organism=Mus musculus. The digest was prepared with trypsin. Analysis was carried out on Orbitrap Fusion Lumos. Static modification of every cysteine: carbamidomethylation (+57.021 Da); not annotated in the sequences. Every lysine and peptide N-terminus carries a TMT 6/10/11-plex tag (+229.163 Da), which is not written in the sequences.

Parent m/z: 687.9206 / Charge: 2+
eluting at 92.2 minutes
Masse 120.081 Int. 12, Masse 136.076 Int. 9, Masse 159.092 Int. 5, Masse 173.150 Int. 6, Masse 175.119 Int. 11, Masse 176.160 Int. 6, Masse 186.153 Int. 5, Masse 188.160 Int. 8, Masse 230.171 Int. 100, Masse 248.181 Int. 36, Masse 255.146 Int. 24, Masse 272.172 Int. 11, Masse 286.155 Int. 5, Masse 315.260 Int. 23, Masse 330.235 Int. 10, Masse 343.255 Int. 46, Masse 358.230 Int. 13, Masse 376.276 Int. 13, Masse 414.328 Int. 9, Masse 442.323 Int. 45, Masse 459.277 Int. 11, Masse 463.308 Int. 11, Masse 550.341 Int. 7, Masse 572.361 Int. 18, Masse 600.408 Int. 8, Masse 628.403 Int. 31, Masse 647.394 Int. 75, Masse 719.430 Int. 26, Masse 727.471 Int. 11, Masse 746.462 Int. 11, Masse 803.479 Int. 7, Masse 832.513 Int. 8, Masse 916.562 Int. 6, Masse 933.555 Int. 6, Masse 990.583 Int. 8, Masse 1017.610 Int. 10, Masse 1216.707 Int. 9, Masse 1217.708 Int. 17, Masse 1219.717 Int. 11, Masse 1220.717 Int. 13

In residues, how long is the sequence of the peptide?
Its length is 10 residues.

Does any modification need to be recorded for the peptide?
No.

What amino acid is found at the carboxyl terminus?
Arginine, i.e. R.

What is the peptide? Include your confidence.
QTLFITGLPR (confidence 99%)

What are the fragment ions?
- 120.081: imm(F)
- 175.119: y1
- 230.171: cleaved tag
- 255.146: y2-NH3
- 272.172: y2
- 330.235: a1
- 358.230: b1
- 459.277: b2
- 572.361: b3
- 719.430: b4
- 803.479: y7
- 832.513: b5
- 916.562: y8
- 933.555: b6
- 990.583: b7
- 1017.610: y9
Probable second peptide in the scan: LVWVPSSK (2+, m/z 687.43): y1 376.276, b2 442.323, y2 463.308, y3 550.341, b3 628.403, y4 647.394, b4 727.471, y5 746.462